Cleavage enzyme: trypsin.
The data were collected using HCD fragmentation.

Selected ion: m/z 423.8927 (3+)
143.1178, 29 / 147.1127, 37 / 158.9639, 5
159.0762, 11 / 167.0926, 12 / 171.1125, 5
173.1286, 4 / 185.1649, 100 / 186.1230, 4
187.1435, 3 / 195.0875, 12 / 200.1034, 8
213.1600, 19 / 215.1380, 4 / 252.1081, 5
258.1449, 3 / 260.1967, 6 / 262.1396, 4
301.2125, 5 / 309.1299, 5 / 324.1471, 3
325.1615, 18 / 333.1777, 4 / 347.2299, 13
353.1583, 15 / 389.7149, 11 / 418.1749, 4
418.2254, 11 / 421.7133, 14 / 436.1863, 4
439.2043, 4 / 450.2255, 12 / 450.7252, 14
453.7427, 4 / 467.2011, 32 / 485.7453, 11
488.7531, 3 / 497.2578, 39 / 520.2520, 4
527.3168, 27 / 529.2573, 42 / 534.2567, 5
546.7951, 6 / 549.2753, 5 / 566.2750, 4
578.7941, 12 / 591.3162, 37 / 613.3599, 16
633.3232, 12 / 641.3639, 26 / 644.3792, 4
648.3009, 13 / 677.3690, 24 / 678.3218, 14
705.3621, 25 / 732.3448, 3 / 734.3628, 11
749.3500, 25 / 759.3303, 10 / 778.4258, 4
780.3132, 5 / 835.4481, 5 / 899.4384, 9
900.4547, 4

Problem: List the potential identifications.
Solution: LVSAGHNPM(+15.99)SIK
Match confidence: very high, 99%

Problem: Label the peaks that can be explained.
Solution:
185.1649: a(2)
529.2573: y(10)++
497.2578: y(10)-CH4SO++
147.1127: y(1)
591.3162: y(5)
527.3168: y(5)-CH4SO
641.3639: y(6)-CH4SO
705.3621: y(6)
213.1600: b(2)
353.1583: internal SAGH
421.7133: y(7)++
450.7252: y(8)++ 13C
347.2299: y(3)
450.2255: y(8)++
578.7941: y(11)++
195.0875: internal GH
167.0926: internal GH-CO
159.0762: internal SA
389.7149: y(7)-CH4SO++
418.2254: y(8)-CH4SO++
485.7453: y(9)++
899.4384: y(8)
260.1967: y(2)
546.7951: y(11)-CH4SO++
252.1081: internal HN
309.1299: internal GHN
835.4481: y(8)-CH4SO
520.2520: y(10)-H2O++
453.7427: y(9)-CH4SO++
778.4258: y(7)-CH4SO
258.1449: internal VSA

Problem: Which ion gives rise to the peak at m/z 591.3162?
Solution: m/z 591.3162, ion y(5), the last 5 residues (PMSIK), charge 1+.